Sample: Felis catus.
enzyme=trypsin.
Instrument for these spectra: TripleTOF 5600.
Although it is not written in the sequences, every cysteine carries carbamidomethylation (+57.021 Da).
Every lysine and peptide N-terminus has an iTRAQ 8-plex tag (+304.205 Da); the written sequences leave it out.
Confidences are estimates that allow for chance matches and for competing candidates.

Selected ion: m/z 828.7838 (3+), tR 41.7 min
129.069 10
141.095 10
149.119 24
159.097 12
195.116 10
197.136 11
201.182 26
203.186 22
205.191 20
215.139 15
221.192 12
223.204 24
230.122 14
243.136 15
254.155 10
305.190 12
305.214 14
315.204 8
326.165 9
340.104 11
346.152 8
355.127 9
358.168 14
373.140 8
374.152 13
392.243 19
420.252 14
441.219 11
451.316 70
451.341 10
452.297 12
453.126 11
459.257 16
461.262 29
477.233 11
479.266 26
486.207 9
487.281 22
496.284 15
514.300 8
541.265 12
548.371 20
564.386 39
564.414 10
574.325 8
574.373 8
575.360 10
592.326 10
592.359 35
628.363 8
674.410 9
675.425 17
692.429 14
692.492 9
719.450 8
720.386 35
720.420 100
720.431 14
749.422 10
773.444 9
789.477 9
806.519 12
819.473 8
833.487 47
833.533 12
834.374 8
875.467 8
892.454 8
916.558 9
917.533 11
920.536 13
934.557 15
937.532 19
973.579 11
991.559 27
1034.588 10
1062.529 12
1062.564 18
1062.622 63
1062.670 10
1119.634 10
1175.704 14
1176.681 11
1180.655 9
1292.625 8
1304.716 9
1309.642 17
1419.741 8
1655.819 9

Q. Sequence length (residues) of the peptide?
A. It has 17 residues.

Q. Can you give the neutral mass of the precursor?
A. (m/z − 1.00728) × 3 = 2483.330 Da.

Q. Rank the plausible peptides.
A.
1. SSIQITGALEDQMNQLK (confidence 99%)

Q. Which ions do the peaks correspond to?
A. {"451.316": "y1", "806.519": "y4", "937.532": "y5", "392.243": "b1", "592.359": "b3", "720.420": "b4", "833.487": "b5", "934.557": "b6", "991.559": "b7", "1062.622": "b8", "1175.704": "b9", "1304.716": "b10", "1419.741": "b11", "675.425": "y3-NH3", "789.477": "y4-NH3", "920.536": "y5-NH3", "1292.625": "y8-NH3", "461.262": "b2-H2O", "916.558": "b6-H2O", "917.533": "b6-NH3", "973.579": "b7-H2O", "305.214": "cleaved tag"}

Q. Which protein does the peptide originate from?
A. Actinin alpha 2 (ACTN2, A0ABI7XGL5), residues 663 to 679.

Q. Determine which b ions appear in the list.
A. b1, b3, b4, b5, b6, b7, b8, b9, b10 and b11.

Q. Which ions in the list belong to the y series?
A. y1, y4 and y5.